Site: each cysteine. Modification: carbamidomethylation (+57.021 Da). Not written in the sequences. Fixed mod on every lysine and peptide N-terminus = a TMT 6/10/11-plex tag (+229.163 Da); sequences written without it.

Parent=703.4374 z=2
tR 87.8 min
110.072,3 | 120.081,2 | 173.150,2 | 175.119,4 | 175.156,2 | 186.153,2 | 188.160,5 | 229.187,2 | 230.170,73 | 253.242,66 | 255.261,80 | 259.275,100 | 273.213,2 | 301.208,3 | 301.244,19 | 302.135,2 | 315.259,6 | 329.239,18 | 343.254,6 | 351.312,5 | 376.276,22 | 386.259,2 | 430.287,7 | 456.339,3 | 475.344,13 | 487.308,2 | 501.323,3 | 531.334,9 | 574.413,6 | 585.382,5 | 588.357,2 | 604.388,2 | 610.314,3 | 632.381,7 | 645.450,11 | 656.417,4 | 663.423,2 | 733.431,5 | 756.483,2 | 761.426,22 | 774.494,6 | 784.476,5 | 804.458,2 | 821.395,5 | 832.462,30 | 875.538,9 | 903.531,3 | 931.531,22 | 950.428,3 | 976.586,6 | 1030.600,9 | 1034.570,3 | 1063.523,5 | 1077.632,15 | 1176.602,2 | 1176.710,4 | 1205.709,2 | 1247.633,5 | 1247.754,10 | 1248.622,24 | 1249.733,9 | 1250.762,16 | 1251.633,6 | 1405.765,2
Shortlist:
* VTTTEAVVK	0.99
Chemical formula: C57[13C]8H114N12[15N]2O19
Calculated mass: 1404.8594 Da
Mass error: +0.6 ppm
Matched intensity: 43%
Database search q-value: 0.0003
Protein match: Ig-like domain-containing protein (MGAL_10B063123, A0A8B6C7W9)
Protein's organism: Mytilus galloprovincialis
Neutral mass: 1404.860 Da
Stretches of unproven order: none
Peaks accounted for: {"tag ion": 230.170, "a1+": 301.244, "internal TEA": 302.135, "b1+": 329.239, "y1+": 376.276, "b2+": 430.287, "y2+": 475.344, "b3+": 531.334, "y3+": 574.413, "a4+": 604.388, "b4+": 632.381, "y4+": 645.450, "a5+": 733.431, "y5-H2O+": 756.483, "b5+": 761.426, "y5+": 774.494, "b6+": 832.462, "y6+": 875.538, "a7+": 903.531, "b7+": 931.531, "y7+": 976.586, "b8+": 1030.600, "y8+": 1077.632}
Another precursor seems to contribute: LLEAQCSTVR (2+), giving y1+ 175.119, b2+ 456.339, b3+ 585.382, b4+ 656.417, b5+ 784.476, y7+ 821.395, y9+ 1063.523

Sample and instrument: Source species: Mytilus galloprovincialis. Sample conditions: run type: fraction series; material: gills; mixed conditions: control, solvent control (acetone) and TDCPP 10 µg/L at 7 and 28 days; extract: high pH reversed-phase peptide fraction; fraction: fraction 4. Digested with trypsin. Mass spectrometer: LTQ Orbitrap Elite.